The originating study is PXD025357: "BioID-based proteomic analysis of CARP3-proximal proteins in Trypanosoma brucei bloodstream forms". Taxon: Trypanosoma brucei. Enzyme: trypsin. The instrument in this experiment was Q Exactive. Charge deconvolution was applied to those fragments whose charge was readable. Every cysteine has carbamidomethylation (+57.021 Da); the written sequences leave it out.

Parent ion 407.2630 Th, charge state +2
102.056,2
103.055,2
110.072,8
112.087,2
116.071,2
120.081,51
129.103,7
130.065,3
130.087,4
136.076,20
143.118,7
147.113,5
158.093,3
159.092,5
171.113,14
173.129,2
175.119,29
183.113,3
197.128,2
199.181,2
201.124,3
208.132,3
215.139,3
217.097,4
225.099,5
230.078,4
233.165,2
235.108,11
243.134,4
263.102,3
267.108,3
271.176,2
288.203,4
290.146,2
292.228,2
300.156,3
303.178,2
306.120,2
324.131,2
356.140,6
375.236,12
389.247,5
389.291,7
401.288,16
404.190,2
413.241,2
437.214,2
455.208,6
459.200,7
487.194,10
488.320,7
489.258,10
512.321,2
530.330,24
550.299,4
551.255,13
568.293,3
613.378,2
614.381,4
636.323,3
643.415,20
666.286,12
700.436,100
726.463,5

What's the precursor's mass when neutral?
Neutral mass: 812.511 Da; formula: (m/z − 1.00728) × 2.

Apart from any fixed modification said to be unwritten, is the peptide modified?
No modification to report.

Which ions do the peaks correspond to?
102.06 is immonium E; 112.09 is immonium R-NH3; 143.12 is a2; 158.09 is y1-NH3; 171.11 is b2; 175.12 is y1; 215.14 is internal LE-CO; 243.13 is internal LE; 271.18 is y2-NH3; 288.20 is y2; 300.16 is internal GLE; 401.29 is y3; 413.24 is b4; 512.32 is y4-H2O; 530.33 is y4; 643.42 is y5; 700.44 is y6

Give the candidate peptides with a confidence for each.
  IGLELLR | very high, 99%

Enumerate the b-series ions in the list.
b2 and b4.

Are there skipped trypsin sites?
No.

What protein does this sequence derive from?
ARM-like helical domain-containing protein (TB927.1.1670, Q4GZ52), residues 1029 to 1035.